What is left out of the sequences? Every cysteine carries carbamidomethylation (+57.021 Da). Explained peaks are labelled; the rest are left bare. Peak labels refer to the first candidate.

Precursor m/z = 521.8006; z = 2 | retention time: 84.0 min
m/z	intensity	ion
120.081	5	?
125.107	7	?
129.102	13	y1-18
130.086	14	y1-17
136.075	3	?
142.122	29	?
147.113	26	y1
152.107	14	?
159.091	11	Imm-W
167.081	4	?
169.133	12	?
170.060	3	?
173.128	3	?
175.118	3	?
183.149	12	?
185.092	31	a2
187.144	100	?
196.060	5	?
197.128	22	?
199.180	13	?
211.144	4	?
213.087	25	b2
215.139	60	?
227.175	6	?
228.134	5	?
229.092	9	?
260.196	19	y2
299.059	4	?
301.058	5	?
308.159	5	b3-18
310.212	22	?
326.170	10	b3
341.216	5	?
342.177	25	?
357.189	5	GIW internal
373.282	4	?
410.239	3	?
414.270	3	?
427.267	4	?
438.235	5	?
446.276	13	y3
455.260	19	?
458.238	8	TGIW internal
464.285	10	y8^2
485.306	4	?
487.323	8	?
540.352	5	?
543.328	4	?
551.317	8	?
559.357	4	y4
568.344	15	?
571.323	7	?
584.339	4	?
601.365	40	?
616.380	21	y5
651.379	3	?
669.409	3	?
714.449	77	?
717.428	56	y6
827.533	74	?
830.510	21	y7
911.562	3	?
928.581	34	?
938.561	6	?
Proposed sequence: DPITGIWLK
Estimated probability: 99%
Other possibilities: n/a
Modifications: none
Bond coverage: 8 of 8
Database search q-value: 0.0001
Protein match: Glycosyltransferase (AXG93_4295s1420, A0A176WAP4)
Position in protein: 394-402
Measured neutral mass: 1041.587 Da
Looks chimeric with: LTILNNLLK (2+, m/z 521.34): b2 = 215.139 | y3 = 373.282 | y4 = 487.323 | y5 = 601.365 | y6 = 714.449 | y7 = 827.533 | y8 = 928.581

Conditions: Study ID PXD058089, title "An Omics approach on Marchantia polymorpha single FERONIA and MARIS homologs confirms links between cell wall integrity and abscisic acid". organism=Marchantia polymorpha. Experimental condition: run type: fraction series; material: thallus with rhizoids; pooled conditions: Tak-1, Tak-2, Mpfer-1, Mpmri-1; extract: strong cation exchange fractionation; fraction: SCX fraction 7. Peptides were produced with trypsin as the protease. Precursors were fragmented using HCD; instrument: Q Exactive Plus.